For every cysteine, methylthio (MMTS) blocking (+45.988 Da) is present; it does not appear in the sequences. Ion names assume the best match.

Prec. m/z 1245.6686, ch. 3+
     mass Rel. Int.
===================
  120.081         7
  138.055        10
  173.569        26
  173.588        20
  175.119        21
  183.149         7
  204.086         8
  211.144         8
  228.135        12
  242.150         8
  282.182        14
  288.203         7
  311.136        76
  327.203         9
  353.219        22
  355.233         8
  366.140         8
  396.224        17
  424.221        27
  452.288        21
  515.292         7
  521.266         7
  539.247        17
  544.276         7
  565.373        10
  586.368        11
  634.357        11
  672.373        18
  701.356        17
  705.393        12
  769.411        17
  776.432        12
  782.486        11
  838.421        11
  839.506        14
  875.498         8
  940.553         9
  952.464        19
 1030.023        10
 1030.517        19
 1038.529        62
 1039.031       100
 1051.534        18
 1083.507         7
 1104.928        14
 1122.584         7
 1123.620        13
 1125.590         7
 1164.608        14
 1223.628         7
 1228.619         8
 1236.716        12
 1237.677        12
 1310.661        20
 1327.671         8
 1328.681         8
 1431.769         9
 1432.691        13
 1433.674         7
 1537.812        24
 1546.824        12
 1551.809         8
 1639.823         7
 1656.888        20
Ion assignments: [(1039.03, "y19²⁺ M+1"), (311.14, "b3"), (1038.53, "y19²⁺"), (424.22, "b4"), (1537.81, "y14"), (353.22, "internal PLAA"), (452.29, "internal QIPL"), (175.12, "y1"), (1310.66, "y12-NH3"), (1030.52, "y19-NH3²⁺ M+1"), (952.46, "y9"), (1051.53, "y10"), (701.36, "y7"), (539.25, "internal PPNET"), (769.41, "y14²⁺"), (396.22, "a4"), (282.18, "internal PLA"), (1164.61, "y11"), (776.43, "b8"), (705.39, "b7"), (838.42, "y8"), (634.36, "b6"), (565.37, "internal PLAAVI"), (1030.02, "y19-NH3²⁺"), (327.20, "internal LVN"), (211.14, "internal IP"), (1328.68, "y12 M+1"), (1327.67, "y12"), (875.50, "b9"), (242.15, "internal QI"), (355.23, "internal LAAV"), (183.15, "internal IP-CO"), (521.27, "b5"), (515.29, "y5"), (544.28, "internal PFADI"), (120.08, "immonium F")]
Putative IDs:
* (pyro)-QAQIPLAAVIKPFADIPPNETPLYLVNHGESGPVR: 99%
Modified residues: cyclisation to pyroglutamate on the N-terminus; Chemical formula: C172H268N44O49; Theoretical neutral mass: 3733.9832 Da; Error: +0.2 ppm; Bond coverage: 17 of 34; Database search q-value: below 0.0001; Protein: SEC24 homolog D, COPII coat complex component (Sec24d, Q6NXL1); Protein's organism: Mus musculus; Measured neutral mass: 3733.984 Da; Order taken from the database: Q1-Q3, I10-I16, P17-T21, P22-L23, G29-E30, S31-V34

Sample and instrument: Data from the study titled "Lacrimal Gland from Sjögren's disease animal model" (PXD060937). The sample derives from Mus musculus. Protease for the digest: trypsin. Fragment spectra were generated by HCD and measured on Orbitrap Fusion ETD.